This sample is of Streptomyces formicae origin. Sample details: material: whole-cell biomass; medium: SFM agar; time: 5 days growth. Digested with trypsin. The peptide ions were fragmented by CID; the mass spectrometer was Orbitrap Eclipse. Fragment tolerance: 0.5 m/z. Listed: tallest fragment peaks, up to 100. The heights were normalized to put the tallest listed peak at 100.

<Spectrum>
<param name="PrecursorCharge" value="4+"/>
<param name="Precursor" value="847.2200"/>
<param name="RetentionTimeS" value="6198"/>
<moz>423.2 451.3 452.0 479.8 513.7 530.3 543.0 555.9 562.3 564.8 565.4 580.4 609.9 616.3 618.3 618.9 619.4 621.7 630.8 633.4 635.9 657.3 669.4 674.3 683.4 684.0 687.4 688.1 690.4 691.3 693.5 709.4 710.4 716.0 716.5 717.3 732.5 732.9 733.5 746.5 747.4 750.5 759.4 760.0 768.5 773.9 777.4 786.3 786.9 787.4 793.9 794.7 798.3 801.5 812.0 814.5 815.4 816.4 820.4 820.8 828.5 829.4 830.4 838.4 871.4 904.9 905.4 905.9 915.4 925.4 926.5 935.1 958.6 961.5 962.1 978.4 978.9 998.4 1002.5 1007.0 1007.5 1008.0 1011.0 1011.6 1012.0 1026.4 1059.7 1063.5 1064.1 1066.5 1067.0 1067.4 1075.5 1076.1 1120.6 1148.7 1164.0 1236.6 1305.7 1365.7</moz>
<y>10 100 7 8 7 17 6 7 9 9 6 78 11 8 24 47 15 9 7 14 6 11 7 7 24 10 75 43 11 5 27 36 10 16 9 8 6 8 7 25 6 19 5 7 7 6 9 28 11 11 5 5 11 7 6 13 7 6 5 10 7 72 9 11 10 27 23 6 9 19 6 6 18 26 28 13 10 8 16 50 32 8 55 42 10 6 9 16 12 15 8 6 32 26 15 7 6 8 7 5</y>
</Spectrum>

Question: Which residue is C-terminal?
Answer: The residue is lysine (K).

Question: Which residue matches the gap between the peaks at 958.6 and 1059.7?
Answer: Difference 101.1, in line with threonine (T) (residue mass 101.0).

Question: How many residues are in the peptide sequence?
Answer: Peptide length = 25 residues.

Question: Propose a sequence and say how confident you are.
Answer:
- (+304.21)-NTILVLTSNLGSQYLVEPLTSEEEK(+304.21), 99%

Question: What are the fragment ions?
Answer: 451.3: y1, 513.7: y6²⁺, 580.4: y2, 616.3: b3-NH3, 618.9: y8²⁺, 633.4: b3, 683.4: y9²⁺, 687.4: b10²⁺, 709.4: y3, 710.4: y3 isotope, 732.9: y10²⁺, 746.5: b4, 747.4: b4 isotope, 750.5: b12-H2O²⁺, 759.4: b12²⁺, 814.5: b13-H2O²⁺, 820.4: y4-H2O, 828.5: b5-NH3, 838.4: y4, 904.9: b14²⁺, 925.4: y5, 926.5: y5 isotope, 935.1: y13²⁺, 958.6: b6, 961.5: b15²⁺, 1007.0: y15²⁺, 1011.0: b16²⁺, 1026.4: y6, 1059.7: b7, 1063.5: y16²⁺, 1075.5: b17²⁺, 1120.6: y17²⁺, 1236.6: y8, 1365.7: y9

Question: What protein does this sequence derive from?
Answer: Chaperone protein ClpB (clpB, A0A291QCB4), residues 717 to 741.

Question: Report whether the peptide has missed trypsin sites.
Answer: There are none.